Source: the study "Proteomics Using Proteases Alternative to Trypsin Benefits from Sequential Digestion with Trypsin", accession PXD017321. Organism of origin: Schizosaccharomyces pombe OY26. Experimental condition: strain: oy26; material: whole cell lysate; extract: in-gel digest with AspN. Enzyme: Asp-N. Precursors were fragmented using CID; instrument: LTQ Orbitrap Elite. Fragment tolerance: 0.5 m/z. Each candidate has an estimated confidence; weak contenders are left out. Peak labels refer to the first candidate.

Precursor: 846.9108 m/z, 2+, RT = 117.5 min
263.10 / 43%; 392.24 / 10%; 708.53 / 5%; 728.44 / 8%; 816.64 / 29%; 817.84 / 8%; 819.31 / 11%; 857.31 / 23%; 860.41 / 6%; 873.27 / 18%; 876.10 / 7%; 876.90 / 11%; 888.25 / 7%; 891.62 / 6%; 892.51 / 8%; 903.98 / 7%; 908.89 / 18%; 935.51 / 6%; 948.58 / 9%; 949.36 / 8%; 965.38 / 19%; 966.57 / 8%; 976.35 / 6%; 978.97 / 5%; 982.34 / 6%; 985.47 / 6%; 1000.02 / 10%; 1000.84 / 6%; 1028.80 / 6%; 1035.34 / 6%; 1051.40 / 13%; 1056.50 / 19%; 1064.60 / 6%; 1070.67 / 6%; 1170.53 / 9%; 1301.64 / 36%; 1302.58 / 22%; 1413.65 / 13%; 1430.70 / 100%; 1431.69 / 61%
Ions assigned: 263.10: y(2) +PF; 392.24: y(3) +E; 965.38: y(8); 1064.60: y(9) +V; 728.44: b(7); 857.31: b(8) +E; 985.47: b(9) +K; 1056.50: b(10) +A; 1170.53: b(11) +N; 1301.64: b(12) +M; 1430.70: b(13) +E; 819.31: y(7)-NH3; 1413.65: b(13)-NH3; 966.57: y(8) 13C; 1302.58: b(12) 13C; 1431.69: b(13) 13C
Proposed peptides:
1) DLVTEAVEKANMEPF 0.99
Mods: none; Molecular formula: C74H117N17O26S; Calculated monoisotopic mass: 1691.8076 Da; Precursor mass error: -0.3 ppm; Intensity explained: 65%; Residues whose order the peaks leave open: D1-A6, P14-F15